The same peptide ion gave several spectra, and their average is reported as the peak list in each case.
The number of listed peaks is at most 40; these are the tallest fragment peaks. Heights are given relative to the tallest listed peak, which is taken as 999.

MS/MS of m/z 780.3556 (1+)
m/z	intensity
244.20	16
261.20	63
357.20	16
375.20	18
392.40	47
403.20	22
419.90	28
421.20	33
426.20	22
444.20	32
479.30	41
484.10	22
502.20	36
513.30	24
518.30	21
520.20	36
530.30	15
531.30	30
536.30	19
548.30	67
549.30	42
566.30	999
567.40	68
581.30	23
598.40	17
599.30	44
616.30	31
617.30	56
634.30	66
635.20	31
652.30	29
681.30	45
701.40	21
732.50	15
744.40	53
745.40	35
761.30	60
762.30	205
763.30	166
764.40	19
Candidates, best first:
- VDSSMNK	99%
Modifications: none; Theoretical neutral mass: 779.3484 Da; From protein: Osmotically-inducible protein Y (osmY, P0AFH8); Residues: 43-49; Residues whose order the peaks leave open: V1-D2, S3-K7
Interpreted peaks:
- 566.30: y5
- 502.20: b5-H2O
- 616.30: b6-H2O
- 762.30: p-H2O
- 567.40: y5 iso1

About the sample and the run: Sampled organism(s): Escherichia coli. The fragments were produced by CID. Low-resolution MS/MS; allow 0.5 m/z on fragment masses.